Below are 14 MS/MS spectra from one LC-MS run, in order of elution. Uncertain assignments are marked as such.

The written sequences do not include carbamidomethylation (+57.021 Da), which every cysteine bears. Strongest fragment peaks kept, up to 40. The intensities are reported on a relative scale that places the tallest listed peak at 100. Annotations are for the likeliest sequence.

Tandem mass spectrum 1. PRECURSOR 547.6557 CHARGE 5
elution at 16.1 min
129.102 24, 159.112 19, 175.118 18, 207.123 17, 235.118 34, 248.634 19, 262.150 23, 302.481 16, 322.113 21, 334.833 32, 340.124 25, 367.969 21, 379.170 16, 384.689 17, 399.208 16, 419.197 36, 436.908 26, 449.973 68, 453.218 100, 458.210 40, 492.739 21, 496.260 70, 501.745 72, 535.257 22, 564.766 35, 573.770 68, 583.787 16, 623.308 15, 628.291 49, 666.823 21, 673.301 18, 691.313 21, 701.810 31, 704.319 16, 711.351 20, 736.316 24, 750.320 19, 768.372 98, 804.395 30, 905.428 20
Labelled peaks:
175.118  y1
262.150  y2
399.208  y3
496.260  y4
248.634  y4 2+
711.351  y6
768.372  y7
384.689  y7 2+
905.428  y8
453.218  y8 2+
302.481  y8 3+
501.745  y9 2+
334.833  y9 3+
573.770  y11 2+
623.308  y12 2+
666.823  y13 2+
340.124  b3
691.313  b6
804.395  b7
535.257  b9 2+
628.291  b11 2+
419.197  b11 3+
701.810  b12 2+
704.319  b20 3+
492.739  y9-H2O 2+
564.766  y11-H2O 2+
322.113  b3-H2O
673.301  b6-H2O
736.316  b13-H2O 2+
207.123  int. PH-CO
235.118  int. PH
379.170  int. GSPH
ID: DSHHTLLHQEGM(+15.99)SVGSPHGSQPHSR [very strong]
Share of listed intensity explained: 82%
Source protein: DmX-like protein 2 (DMXL2, Q8TDJ6)
Position in protein: 573-597
Species: Homo sapiens
Precursor neutral mass: 2733.242 Da
Residues whose order the peaks leave open: D1-H3, H4-L6, H8-Q9, E10-G11, G15-S16

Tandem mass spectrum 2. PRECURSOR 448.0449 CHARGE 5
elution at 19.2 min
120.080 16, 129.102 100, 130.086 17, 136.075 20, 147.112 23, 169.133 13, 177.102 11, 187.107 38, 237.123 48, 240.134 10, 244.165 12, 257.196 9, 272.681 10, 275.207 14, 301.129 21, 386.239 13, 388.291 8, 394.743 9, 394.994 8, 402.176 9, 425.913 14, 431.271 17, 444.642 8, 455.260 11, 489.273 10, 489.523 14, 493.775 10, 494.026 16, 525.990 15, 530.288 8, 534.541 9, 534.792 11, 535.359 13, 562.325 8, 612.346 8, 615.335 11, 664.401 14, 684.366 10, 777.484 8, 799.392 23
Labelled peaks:
147.112  y1
275.207  y2
388.291  y3
535.359  y4
664.401  y5
777.484  y6
612.346  y15 3+
402.176  b3
129.102  y1-H2O
130.086  y1-NH3
257.196  y2-H2O
237.123  a2
444.642  precursor-NH3 5+
120.080  imm(F)
136.075  imm(Y)
ID: TYHTEKAEDKQKLEFLKK [strong]
Share of listed intensity explained: 49%
Source protein: Transmembrane 9 superfamily member 2 (TM9SF2, Q99805)
Position in protein: 127-144
Species: Homo sapiens
Precursor neutral mass: 2235.188 Da
Residues whose order the peaks leave open: T1-H3, T4-K12

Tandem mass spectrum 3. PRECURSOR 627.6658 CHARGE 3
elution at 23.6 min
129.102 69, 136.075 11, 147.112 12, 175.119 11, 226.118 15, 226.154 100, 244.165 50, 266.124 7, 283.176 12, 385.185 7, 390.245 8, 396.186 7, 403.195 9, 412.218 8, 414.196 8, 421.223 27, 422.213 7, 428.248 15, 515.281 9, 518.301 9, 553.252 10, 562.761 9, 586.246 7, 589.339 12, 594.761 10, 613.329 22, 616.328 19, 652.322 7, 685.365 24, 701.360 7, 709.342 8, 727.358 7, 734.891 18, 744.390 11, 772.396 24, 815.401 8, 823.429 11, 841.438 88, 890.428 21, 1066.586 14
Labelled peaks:
147.112  y1
244.165  y2
428.248  y4
515.281  y5
616.328  y6
744.390  y7
841.438  y8
421.223  y8 2+
1066.586  y10
734.891  y14 2+
815.401  b8
129.102  y1-H2O
226.154  y2-H2O
727.358  y7-NH3
823.429  y8-H2O
412.218  y8-H2O 2+
396.186  b4-NH3
226.118  int. PQ
283.176  int. GPK
403.195  int. PFSA
414.196  int. PQTS
ID: (+43.01)-SGPKPFSAPKPQTSPSPK [very strong]
Share of listed intensity explained: 70%
Source protein: Adenylyl cyclase-associated protein 1 (CAP1, Q01518)
Position in protein: 295-312
Species: Homo sapiens
Precursor neutral mass: 1879.976 Da
Residues whose order the peaks leave open: S1-K4, P5-A8, P9-K10, P15-S16

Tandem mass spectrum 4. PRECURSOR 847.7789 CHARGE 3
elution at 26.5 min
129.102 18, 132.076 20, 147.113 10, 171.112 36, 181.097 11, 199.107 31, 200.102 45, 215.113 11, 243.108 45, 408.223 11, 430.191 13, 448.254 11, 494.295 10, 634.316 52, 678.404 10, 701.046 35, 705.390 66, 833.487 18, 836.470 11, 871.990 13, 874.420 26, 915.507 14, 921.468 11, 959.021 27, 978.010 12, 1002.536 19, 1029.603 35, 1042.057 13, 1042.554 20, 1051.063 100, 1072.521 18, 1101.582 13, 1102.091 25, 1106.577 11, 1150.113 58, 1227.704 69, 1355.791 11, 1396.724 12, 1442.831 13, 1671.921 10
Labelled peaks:
147.113  y1
494.295  y4
705.390  y6
833.487  y7
1029.603  y9
1227.704  y11
1355.791  y12
678.404  y12 2+
1442.831  y13
1671.921  y15
836.470  y15 2+
871.990  y16 2+
915.507  y17 2+
959.021  y18 2+
1002.536  y19 2+
1051.063  y20 2+
1101.582  y21 2+
1150.113  y22 2+
243.108  b2
129.102  y1-H2O
1042.057  y20-H2O 2+
1042.554  y20-NH3 2+
215.113  a2
171.112  int. PT-CO
181.097  int. PT-H2O
199.107  int. PT
430.191  int. PSSSA
1102.091  y21 2+ M+1
ID: (+43.01)-AQPTPSSSATQSKPTPVKPNYALK [very strong]
Share of listed intensity explained: 73%
Source protein: WD repeat-containing protein 5 (WDR5, P61964)
Position in protein: 15-38
Species: Homo sapiens
Precursor neutral mass: 2540.315 Da
Residues whose order the peaks leave open: A1-Q2, T10-Q11, P14-T15, P16-V17, P19-N20, Y21-L23

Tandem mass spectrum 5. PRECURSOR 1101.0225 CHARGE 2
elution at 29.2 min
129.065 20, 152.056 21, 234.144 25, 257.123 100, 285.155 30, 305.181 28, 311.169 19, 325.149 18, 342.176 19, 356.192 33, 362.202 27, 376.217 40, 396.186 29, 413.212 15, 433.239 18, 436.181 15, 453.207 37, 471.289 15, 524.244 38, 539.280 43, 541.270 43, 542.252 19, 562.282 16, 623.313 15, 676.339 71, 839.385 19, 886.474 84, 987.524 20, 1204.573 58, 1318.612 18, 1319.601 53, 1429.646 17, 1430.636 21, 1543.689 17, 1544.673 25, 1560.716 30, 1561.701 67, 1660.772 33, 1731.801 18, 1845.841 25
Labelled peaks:
234.144  y2
305.181  y3
376.217  y4
539.280  y5
676.339  y6
886.474  y8
987.524  y9
1204.573  y11
1319.601  y12
1561.701  y14
1660.772  y15
1731.801  y16
1845.841  y17
129.065  b2
257.123  b3
356.192  b4
541.270  b6
1429.646  y13-H2O
1430.636  y13-NH3
1543.689  y14-H2O
1544.673  y14-NH3
453.207  b5-NH3
524.244  b6-NH3
623.313  b7-NH3
285.155  int. VNA
342.176  int. QVN
413.212  int. AQVN
ID: GAQVNAVNQN(+0.98)GCTPLHYAASK [strong]
Share of listed intensity explained: 79%
Source protein: 26S proteasome non-ATPase regulatory subunit 10 (PSMD10, O75832)
Position in protein: 96-116
Species: Homo sapiens
Precursor neutral mass: 2200.030 Da
Residues whose order the peaks leave open: G1-A2, N8-Q9, G11-C12, P14-L15, S20-K21

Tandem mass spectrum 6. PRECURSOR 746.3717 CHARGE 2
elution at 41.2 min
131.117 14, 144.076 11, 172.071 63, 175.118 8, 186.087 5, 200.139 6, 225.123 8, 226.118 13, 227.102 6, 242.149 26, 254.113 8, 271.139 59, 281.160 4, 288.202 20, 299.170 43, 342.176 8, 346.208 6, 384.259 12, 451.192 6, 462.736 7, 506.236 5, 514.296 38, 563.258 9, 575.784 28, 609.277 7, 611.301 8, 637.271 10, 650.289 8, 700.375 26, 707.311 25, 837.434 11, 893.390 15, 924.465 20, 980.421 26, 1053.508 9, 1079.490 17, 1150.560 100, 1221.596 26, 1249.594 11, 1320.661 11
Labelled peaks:
175.118  y1
288.202  y2
514.296  y4
700.375  y5
837.434  y6
924.465  y7
462.736  y7 2+
1053.508  y8
1150.560  y9
575.784  y9 2+
1221.596  y10
611.301  y10 2+
1320.661  y11
172.071  b1
271.139  b2
342.176  b3
254.113  b2-NH3
144.076  a1
227.102  int. PE
451.192  int. PESH
637.271  int. PESHW
ID: (+43.01)-QVAPESHWPELR [very strong]
Share of listed intensity explained: 65%
Source protein: Diphosphomevalonate decarboxylase (MVD, P53602)
Position in protein: 185-196
Species: Homo sapiens
Precursor neutral mass: 1490.729 Da
Residues whose order the peaks leave open: P9-E10

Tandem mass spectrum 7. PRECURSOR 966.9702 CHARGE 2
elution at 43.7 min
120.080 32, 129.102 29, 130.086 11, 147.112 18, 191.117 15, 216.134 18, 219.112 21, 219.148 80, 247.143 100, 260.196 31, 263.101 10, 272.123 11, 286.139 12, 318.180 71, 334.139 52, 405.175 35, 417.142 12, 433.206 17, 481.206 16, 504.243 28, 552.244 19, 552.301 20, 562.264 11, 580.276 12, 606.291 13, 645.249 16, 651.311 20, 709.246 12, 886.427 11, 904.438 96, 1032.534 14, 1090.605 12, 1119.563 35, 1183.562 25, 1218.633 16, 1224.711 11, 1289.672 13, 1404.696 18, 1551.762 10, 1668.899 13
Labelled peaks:
147.112  y1
260.196  y2
552.301  y4
1183.562  y10
247.143  b2
318.180  b3
580.276  b5
651.311  b6
129.102  y1-H2O
130.086  y1-NH3
904.438  y8-CH4SO
1032.534  y9-CH4SO
1119.563  y10-CH4SO
1218.633  y11-CH4SO
1289.672  y12-CH4SO
1404.696  y13-CH4SO
1551.762  y14-CH4SO
562.264  b5-H2O
219.148  a2
191.117  int. FA-CO
216.134  int. SK
219.112  int. FA
263.101  int. FD
286.139  int. DAV
334.139  int. AFD
405.175  int. AFDA
417.142  int. PGM(+15.99)D
433.206  int. FDAV
481.206  int. FAFD
709.246  int. PGM(+15.99)DYE
120.080  imm(F)
ID: VFAFDAVSKPGM(+15.99)DYELK [very strong]
Share of listed intensity explained: 87%
Source protein: Probable E3 ubiquitin-protein ligase IRF2BPL (IRF2BPL, Q9H1B7)
Position in protein: 402-418
Species: Homo sapiens
Precursor neutral mass: 1931.926 Da
Residues whose order the peaks leave open: V1-F2, F4-D5, S8-D13, Y14-E15

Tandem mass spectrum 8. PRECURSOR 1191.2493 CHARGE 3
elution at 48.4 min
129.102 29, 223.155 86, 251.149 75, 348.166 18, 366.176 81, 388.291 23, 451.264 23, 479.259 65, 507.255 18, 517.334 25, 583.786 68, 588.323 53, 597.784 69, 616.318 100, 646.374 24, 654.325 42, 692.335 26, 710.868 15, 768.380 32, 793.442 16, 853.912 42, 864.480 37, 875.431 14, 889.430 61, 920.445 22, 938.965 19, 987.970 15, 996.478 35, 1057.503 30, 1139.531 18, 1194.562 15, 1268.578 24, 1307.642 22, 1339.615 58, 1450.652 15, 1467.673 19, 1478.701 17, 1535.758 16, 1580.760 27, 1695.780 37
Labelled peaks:
388.291  y3
517.334  y4
646.374  y5
793.442  y6
864.480  y7
1139.531  y9
1268.578  y10
1339.615  y11
1467.673  y12
1580.760  y13
1695.780  y14
1478.701  y26 2+
251.149  b2
366.176  b3
479.259  b4
616.318  b5
1057.503  b9
1194.562  b10
597.784  b10 2+
1307.642  b11
654.325  b11 2+
710.868  b12 2+
1535.758  b13
768.380  b13 2+
853.912  b15 2+
889.430  b16 2+
938.965  b17 2+
996.478  b18 2+
129.102  y1-H2O
1450.652  y12-NH3
348.166  b3-H2O
987.970  b18-NH3 2+
223.155  a2
451.264  a4
588.323  a5
692.335  int. PENTHI
ID: HIDIHPENTHILDGNAVDLQAECDAFEEKIK [very strong]
Share of listed intensity explained: 91%
Source protein: Glucosamine-6-phosphate deaminase 1 (GNPDA1, P46926)
Position in protein: 96-126
Species: Homo sapiens
Precursor neutral mass: 3570.726 Da
Residues whose order the peaks leave open: H1-I2, P6-T9, G14-N15, C23-D24, K29-K31

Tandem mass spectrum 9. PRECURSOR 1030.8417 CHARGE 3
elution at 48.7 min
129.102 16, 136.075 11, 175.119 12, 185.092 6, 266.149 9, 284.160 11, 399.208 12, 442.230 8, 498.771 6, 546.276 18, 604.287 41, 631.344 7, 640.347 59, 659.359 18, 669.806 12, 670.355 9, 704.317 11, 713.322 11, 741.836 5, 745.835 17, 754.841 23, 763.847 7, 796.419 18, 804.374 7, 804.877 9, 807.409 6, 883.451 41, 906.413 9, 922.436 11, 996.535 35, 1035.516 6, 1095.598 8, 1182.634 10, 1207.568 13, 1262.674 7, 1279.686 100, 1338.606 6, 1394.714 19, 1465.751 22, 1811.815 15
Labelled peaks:
175.119  y1
399.208  y3
546.276  y4
659.359  y5
796.419  y6
883.451  y7
442.230  y7 2+
996.535  y8
498.771  y8 2+
1095.598  y9
1182.634  y10
1279.686  y11
640.347  y11 2+
1394.714  y12
1465.751  y13
670.355  b6
807.409  b7
922.436  b8
1035.516  b9
1207.568  b11
604.287  b11 2+
1338.606  b12
669.806  b12 2+
713.322  b13 2+
763.847  b14 2+
1811.815  b17
906.413  b17 2+
631.344  y11-H2O 2+
704.317  b13-H2O 2+
754.841  b14-H2O 2+
804.374  b15-H2O 2+
185.092  int. PS
266.149  int. PSV-H2O
284.160  int. PSV
804.877  b15-H2O 2+ M+1
ID: KIAQNDHDLGDMSTVADPSVISHLFSHR [very strong]
Share of listed intensity explained: 92%
Source protein: Acetyl-coenzyme A synthetase, cytoplasmic (ACSS2, Q9NR19)
Position in protein: 669-696
Species: Homo sapiens
Precursor neutral mass: 3089.503 Da
Residues whose order the peaks leave open: K1-D6, G10-D11, S26-H27

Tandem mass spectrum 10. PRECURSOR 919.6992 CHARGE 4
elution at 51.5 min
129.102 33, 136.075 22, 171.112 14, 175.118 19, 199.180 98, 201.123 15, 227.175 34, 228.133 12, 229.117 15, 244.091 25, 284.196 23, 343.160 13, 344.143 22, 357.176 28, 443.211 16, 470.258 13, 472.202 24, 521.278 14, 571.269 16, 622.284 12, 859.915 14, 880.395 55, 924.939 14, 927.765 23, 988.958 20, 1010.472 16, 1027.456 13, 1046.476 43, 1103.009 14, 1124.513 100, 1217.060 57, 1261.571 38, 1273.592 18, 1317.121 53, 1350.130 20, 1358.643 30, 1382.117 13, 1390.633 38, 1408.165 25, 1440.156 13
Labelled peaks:
175.118  y1
880.395  y7
1027.456  y8
1124.513  y9
1261.571  y10
859.915  y14 2+
988.958  y16 2+
1046.476  y17 2+
1103.009  y18 2+
1217.060  y20 2+
1273.592  y21 2+
1317.121  y22 2+
1390.633  y23 2+
1440.156  y24 2+
227.175  b2
284.196  b3
470.258  b5
622.284  y10-H2O 2+
1358.643  y23-CH4SO 2+
1382.117  y23-NH3 2+
1408.165  y24-CH4SO 2+
199.180  a2
171.112  int. LG
201.123  int. SL
228.133  int. LN
229.117  int. DL
244.091  int. GAD
343.160  int. NLD
344.143  int. DLD
357.176  int. LGAD
443.211  int. DLDV
472.202  int. NLDE
136.075  imm(Y)
ID: ILGADLDVVM(+15.99)SLNNLDEESNKKHPFPCPTSYR [very strong]
Share of listed intensity explained: 88%
Source protein: NADPH--cytochrome P450 reductase (POR, P16435)
Position in protein: 337-368
Species: Homo sapiens
Precursor neutral mass: 3674.768 Da
Residues whose order the peaks leave open: A4-D5, L6-V8, S19-K22, P26-Y31

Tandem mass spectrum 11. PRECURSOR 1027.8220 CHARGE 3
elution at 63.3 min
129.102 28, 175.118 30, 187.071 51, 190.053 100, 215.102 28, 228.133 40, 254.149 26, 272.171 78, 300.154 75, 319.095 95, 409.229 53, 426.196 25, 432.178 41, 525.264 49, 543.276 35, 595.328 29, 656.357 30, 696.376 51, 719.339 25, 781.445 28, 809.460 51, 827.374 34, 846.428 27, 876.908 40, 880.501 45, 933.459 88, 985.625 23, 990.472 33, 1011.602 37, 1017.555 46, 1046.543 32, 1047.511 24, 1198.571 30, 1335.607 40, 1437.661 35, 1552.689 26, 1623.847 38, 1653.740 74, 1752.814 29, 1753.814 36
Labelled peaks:
175.118  y1
272.171  y2
409.229  y3
595.328  y5
696.376  y6
809.460  y7
880.501  y8
1017.555  y9
1437.661  y12
719.339  y12 2+
1552.689  y13
1653.740  y14
827.374  y14 2+
1752.814  y15
876.908  y15 2+
990.472  y17 2+
187.071  b2
300.154  b3
228.133  int. LN
1753.814  y15 M+1
ID: EGLLNCSTNLNLVTDCMEHALTSVHPR [very strong]
Share of listed intensity explained: 52%
Source protein: 17-beta-hydroxysteroid dehydrogenase type 6 (HSD17B6, O14756)
Position in protein: 252-278
Species: Homo sapiens
Precursor neutral mass: 3080.444 Da
Residues whose order the peaks leave open: E1-G2, L4-L10, N11-L12, C16-E18, S23-V24

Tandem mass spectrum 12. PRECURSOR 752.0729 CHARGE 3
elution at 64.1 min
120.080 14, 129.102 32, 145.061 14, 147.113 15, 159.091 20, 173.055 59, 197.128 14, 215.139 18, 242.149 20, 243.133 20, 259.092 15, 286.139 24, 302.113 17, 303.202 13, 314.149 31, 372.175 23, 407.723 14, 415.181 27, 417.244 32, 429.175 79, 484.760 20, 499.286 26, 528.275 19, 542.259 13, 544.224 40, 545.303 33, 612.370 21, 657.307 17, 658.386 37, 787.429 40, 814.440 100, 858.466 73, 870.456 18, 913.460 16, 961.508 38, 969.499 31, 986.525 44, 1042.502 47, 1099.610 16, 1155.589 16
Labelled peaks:
147.113  y1
303.202  y3
417.244  y4
545.303  y5
658.386  y6
787.429  y7
858.466  y8
986.525  y9
1099.610  y10
173.055  b1
286.139  b2
415.181  b3
544.224  b4
657.307  b5
913.460  b7
1042.502  b8
1155.589  b9
129.102  y1-H2O
528.275  y5-NH3
969.499  y9-NH3
484.760  y9-H2O 2+
145.061  a1
215.139  int. IE-CO
242.149  int. IQ
243.133  int. IE
259.092  int. EE
372.175  int. IEE
499.286  int. ELKQ
ID: (+43.01)-EIEELKQELIQAEIQNGVK [very strong]
Share of listed intensity explained: 67%
Source protein: Aminoacyl tRNA synthase complex-interacting multifunctional protein 1 (AIMP1, Q12904)
Position in protein: 58-76
Species: Homo sapiens
Precursor neutral mass: 2253.197 Da
Residues whose order the peaks leave open: K6-Q7, G17-V18

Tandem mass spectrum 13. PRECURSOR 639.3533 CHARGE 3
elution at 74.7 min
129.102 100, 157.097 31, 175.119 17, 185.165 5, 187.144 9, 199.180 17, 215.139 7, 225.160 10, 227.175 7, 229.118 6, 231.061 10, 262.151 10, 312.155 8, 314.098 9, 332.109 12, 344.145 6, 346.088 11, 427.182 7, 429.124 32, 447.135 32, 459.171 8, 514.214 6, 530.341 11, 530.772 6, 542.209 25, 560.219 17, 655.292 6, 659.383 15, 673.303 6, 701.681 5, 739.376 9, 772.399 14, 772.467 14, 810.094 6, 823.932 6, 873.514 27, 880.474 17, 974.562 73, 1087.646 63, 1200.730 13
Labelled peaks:
175.119  y1
530.341  y4
659.383  y5
772.467  y6
873.514  y7
974.562  y8
1087.646  y9
1200.730  y10
823.932  y14 2+
880.474  y15 2+
157.097  b1
129.102  a1
187.144  int. TI-CO
199.180  int. II-CO
215.139  int. TI
227.175  int. II
229.118  int. LD
231.061  int. DD
314.098  int. DDT-H2O
332.109  int. DDT
344.145  int. LDD
346.088  int. DDD
447.135  int. DDDT
459.171  int. LDDD
ID: (+43.01)-ILDDDTIITTLENLKR [very strong]
Share of listed intensity explained: 75%
Source protein: Cytoplasmic dynein 1 heavy chain 1 (DYNC1H1, Q14204)
Position in protein: 3760-3775
Species: Homo sapiens
Precursor neutral mass: 1915.038 Da
Residues whose order the peaks leave open: D3-T6, N13-K15

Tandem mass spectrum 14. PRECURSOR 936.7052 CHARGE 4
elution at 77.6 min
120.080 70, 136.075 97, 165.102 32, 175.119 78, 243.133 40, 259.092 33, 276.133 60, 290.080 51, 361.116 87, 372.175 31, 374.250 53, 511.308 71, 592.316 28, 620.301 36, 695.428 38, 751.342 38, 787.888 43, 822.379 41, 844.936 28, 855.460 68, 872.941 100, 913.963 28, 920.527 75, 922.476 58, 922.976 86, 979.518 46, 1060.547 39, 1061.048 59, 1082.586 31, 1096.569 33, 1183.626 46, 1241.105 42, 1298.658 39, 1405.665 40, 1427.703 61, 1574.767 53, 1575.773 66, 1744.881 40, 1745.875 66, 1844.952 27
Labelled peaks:
175.119  y1
374.250  y3
511.308  y4
695.428  y6
855.460  y7
1082.586  y9
1183.626  y10
592.316  y10 2+
1298.658  y11
1427.703  y12
1574.767  y13
787.888  y13 2+
1744.881  y15
872.941  y15 2+
922.476  y16 2+
1060.547  y18 2+
276.133  b2
620.301  b6
751.342  b7
822.379  b8
913.963  y16-NH3 2+
290.080  int. CE
361.116  int. EAC
120.080  imm(F)
136.075  imm(Y)
922.976  y16 2+ M+1
1061.048  y18 2+ M+1
1575.773  y13 M+1
1745.875  y15 M+1
ID: FQSSAVMALQEACEAYLVGLFEDTNLCAIHAKR as its M+1 isotope [moderate] / FQSSAVMALQ(+0.98)EACEAYLVGLFEDTNLCAIHAKR [very weak]
Source protein: Histone H3.1 (H3C1, P68431)
Position in protein: 85-117
Species: Homo sapiens
Precursor neutral mass: 3742.792 Da (M+1 peak)

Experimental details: Sample: Homo sapiens. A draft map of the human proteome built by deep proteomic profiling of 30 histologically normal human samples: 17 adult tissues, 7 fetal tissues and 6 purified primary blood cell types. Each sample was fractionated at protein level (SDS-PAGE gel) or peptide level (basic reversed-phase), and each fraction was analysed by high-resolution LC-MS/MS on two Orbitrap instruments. Recorded for this sample: clinical group: histologically normal; time: fetal; material: testis; extract: basic reversed-phase peptide fractionation; method: basic reversed-phase fractionation, LTQ Orbitrap Elite; fraction: 21. The protease used was trypsin. Which fragmentation method? HCD.